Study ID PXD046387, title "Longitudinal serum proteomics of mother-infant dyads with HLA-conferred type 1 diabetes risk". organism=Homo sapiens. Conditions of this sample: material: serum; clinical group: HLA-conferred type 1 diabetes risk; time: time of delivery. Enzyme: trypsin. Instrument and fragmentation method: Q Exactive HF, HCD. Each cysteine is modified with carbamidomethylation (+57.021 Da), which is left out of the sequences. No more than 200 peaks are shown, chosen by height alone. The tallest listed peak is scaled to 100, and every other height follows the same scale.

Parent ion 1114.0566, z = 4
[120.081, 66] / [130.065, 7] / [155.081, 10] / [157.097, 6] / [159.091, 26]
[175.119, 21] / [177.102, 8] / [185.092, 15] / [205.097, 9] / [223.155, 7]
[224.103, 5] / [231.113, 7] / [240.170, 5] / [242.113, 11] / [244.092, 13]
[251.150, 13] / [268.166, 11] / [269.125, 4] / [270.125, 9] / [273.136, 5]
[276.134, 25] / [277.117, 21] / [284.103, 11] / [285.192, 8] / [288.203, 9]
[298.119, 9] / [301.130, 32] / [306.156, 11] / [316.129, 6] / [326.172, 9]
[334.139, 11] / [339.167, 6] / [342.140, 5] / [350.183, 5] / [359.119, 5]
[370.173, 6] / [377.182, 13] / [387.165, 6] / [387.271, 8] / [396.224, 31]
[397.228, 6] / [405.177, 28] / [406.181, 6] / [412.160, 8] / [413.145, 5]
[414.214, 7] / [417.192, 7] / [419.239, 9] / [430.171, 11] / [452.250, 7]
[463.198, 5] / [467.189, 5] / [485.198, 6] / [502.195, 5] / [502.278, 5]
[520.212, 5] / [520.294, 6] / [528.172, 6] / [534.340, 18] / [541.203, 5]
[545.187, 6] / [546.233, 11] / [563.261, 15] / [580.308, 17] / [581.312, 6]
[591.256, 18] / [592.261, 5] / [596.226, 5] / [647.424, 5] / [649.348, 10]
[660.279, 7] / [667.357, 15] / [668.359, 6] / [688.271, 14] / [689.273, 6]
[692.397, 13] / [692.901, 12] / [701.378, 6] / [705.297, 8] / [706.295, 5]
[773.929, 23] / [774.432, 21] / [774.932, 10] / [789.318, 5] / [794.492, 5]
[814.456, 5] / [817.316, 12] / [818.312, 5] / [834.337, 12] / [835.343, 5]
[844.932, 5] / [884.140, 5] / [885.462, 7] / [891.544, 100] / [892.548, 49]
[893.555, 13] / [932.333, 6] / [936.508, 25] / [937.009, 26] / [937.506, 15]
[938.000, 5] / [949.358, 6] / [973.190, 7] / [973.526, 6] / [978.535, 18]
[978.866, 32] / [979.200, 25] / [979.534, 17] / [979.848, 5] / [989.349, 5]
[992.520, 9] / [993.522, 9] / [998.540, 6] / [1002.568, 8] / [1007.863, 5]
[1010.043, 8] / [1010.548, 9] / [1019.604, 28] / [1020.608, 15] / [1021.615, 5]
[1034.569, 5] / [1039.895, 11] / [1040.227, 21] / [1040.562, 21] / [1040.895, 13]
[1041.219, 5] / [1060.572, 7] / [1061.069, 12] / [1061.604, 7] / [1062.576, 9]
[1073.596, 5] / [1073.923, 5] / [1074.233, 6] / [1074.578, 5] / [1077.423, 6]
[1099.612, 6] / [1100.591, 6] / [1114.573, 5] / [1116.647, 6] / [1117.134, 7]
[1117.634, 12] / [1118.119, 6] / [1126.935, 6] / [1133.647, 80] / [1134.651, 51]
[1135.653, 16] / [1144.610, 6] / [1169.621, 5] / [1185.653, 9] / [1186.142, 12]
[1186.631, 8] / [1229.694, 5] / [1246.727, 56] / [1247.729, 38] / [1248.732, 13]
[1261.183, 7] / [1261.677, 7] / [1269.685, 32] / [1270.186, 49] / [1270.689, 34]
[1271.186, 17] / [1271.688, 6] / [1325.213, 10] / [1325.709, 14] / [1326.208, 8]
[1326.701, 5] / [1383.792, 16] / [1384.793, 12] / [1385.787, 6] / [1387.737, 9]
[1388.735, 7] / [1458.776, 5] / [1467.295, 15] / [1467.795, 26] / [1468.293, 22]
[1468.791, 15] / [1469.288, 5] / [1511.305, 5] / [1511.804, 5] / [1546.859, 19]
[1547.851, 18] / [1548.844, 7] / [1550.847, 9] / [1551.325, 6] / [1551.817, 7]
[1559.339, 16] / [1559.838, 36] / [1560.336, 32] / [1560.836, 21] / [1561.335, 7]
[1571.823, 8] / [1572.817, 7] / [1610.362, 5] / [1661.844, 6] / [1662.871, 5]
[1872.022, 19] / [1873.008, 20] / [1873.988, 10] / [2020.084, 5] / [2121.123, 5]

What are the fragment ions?
175.12  y1+
288.20  y2+
387.27  y3+
534.34  y4+
647.42  y5+
794.49  y6+
891.54  y7+
1019.60  y8+
1133.65  y9+
1246.73  y10+
1383.79  y11+
692.40  y11++
1546.86  y12+
773.93  y12++
1872.02  y15+
936.51  y15++
1010.04  y16++
1060.57  y17++
1185.65  y19++
1269.69  y21++
1467.30  y25++
978.54  y25+++
1559.34  y27++
1039.90  y27+++
276.13  b3+
405.18  b4+
591.26  b5+
705.30  b6+
834.34  b7+
949.36  b8+
1077.42  b10+
1002.57  y8-NH3+
1229.69  y10-NH3+
1261.18  y21-NH3++
1325.21  y22-NH3++
1458.78  y25-NH3++
387.17  b4-H2O+
688.27  b6-NH3+
817.32  b7-NH3+
932.33  b8-NH3+
377.18  a4+
563.26  a5+
155.08  PG internal
157.10  PS-CO internal
177.10  GF-CO internal
185.09  PS internal
205.10  GF internal
223.16  HL-CO internal
224.10  SPG-H2O internal
242.11  SPG internal
244.09  NE internal
251.15  HL internal
268.17  PGL internal
273.14  WN-CO internal
277.12  FE internal
298.12  EW-H2O internal
301.13  WN internal
306.16  PAH internal
316.13  EW internal
326.17  PLD internal
334.14  GFE internal
339.17  PSPG internal
359.12  NED internal
396.22  PGLQ internal
412.16  EWN-H2O internal
414.21  YHL internal
419.24  PAHL internal
430.17  EWN internal
452.25  PSPGL internal
463.20  FEW internal
580.31  PSPGLQ internal
667.36  PAHLTF internal
120.08  imm F
159.09  imm W
397.23  PGLQ internal M+1
406.18  b4+ M+1
581.31  PSPGLQ internal M+1
592.26  b5+ M+1
668.36  PAHLTF internal M+1
689.27  b6-NH3+ M+1
692.90  y11++ M+1
706.30  b6+ M+1
774.43  y12++ M+1
774.93  y12++ M+2
835.34  b7+ M+1
892.55  y7+ M+1
893.56  y7+ M+2
937.01  y15++ M+1
937.51  y15++ M+2
938.00  y15++ M+3
978.87  y25+++ M+1
979.20  y25+++ M+2
979.53  y25+++ M+3
1010.55  y16++ M+1
1020.61  y8+ M+1
1021.62  y8+ M+2
1040.23  y27+++ M+1
1040.56  y27+++ M+2
1040.90  y27+++ M+3
1061.07  y17++ M+1
1134.65  y9+ M+1
1135.65  y9+ M+2
1247.73  y10+ M+1
1248.73  y10+ M+2
1261.68  y21-NH3++ M+1
1270.19  y21++ M+1
1270.69  y21++ M+2
1271.19  y21++ M+3
1325.71  y22-NH3++ M+1
1326.21  y22-NH3++ M+2
1326.70  y22-NH3++ M+3
1384.79  y11+ M+1
1385.79  y11+ M+2
1467.80  y25++ M+1
1468.29  y25++ M+2
1468.79  y25++ M+3
1547.85  y12+ M+1
1548.84  y12+ M+2
1559.84  y27++ M+1
1560.34  y27++ M+2
1560.84  y27++ M+3

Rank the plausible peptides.
1) AGFEWNEDGAGTTPSPGLQPAHLTFPLDYHLNQPFIFVLR (prob. 0.99)

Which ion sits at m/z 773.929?
The signal at m/z 773.929 corresponds to y12++, namely the last 12 residues (YHLNQPFIFVLR), charge 2+.

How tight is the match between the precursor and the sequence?
The calculated m/z comes out at 1114.0565, for an error of +0.1 ppm.

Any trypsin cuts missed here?
No missed cleavages.